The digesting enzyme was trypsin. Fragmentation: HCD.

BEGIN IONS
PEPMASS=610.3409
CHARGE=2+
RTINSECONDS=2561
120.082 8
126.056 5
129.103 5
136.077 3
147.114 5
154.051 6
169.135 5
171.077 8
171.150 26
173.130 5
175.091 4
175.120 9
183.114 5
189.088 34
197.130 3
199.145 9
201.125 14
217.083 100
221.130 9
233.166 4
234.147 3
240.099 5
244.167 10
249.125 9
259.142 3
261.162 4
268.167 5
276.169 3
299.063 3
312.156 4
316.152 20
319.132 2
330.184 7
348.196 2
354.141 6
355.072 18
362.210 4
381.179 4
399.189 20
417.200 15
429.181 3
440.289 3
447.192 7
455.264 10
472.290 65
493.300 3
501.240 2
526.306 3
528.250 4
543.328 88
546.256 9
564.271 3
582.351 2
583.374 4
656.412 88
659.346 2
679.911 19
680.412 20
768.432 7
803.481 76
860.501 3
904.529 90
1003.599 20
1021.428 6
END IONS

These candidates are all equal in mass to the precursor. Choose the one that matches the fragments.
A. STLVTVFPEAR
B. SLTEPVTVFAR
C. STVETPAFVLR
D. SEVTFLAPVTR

D

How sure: 99%
Assigned peaks: {"120.082": "immonium F", "169.135": "int. PV-CO", "173.130": "int. VT-CO", "175.120": "y1+", "183.114": "int. VT-H2O", "189.088": "a2+", "197.130": "int. PV", "201.125": "int. VT", "217.083": "b2+", "221.130": "int. TF-CO", "233.166": "int. FL-CO", "249.125": "int. TF", "259.142": "y2-NH3+", "261.162": "int. FL", "268.167": "int. APV", "276.169": "y2+", "316.152": "b3+", "330.184": "int. VTF-H2O", "348.196": "int. VTF", "362.210": "int. TFL", "399.189": "b4-H2O+", "417.200": "b4+", "455.264": "y4-NH3+", "472.290": "y4+", "493.300": "y9-H2O++", "526.306": "y5-NH3+", "543.328": "y5+", "546.256": "b5-H2O+", "564.271": "b5+", "656.412": "y6+", "659.346": "b6-H2O+", "803.481": "y7+", "904.529": "y8+", "1003.599": "y9+"}